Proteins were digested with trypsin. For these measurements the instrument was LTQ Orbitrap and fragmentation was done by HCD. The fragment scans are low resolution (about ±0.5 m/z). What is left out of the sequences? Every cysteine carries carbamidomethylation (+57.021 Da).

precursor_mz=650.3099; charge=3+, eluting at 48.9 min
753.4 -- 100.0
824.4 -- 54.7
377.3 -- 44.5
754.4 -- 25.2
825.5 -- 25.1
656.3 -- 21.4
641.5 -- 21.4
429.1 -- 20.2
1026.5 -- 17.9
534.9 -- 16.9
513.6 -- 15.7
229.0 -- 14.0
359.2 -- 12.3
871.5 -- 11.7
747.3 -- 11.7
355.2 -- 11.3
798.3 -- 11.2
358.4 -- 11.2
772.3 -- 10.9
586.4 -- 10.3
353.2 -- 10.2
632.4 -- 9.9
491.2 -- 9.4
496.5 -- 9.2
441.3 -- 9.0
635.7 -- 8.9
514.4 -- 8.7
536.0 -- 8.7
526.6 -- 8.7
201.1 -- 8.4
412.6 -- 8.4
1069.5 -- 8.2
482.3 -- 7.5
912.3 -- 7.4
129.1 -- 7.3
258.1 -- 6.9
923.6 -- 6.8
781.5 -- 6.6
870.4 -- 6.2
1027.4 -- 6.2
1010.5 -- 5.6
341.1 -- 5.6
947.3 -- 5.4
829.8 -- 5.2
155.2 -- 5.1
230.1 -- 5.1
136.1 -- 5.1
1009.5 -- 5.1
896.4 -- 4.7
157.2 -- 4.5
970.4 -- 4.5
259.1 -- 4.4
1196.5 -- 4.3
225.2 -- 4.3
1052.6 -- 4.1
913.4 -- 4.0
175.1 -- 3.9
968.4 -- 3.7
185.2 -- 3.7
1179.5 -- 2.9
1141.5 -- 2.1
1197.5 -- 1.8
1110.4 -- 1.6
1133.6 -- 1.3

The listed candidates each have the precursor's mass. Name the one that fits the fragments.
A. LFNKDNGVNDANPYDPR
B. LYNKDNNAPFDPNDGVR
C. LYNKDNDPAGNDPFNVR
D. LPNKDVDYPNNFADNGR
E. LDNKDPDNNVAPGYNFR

It is E, LDNKDPDNNVAPGYNFR.

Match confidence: 99%
Interpreted peaks: 136.1 (immonium Y), 175.1 (y1), 201.1 (a2), 229.0 (b2), 377.3 (y6^2), 412.6 (y7^2), 513.6 (b9^2), 586.4 (b5), 656.3 (y5), 753.4 (y6), 754.4 (y6 iso1), 798.3 (b7), 824.4 (y7), 825.5 (y7 iso1), 912.3 (b8), 913.4 (b8 iso1), 923.6 (y8), 1009.5 (b9-NH3), 1026.5 (b9), 1027.4 (b9 iso1), 1179.5 (b11-NH3), 1196.5 (b11), 1197.5 (b11 iso1)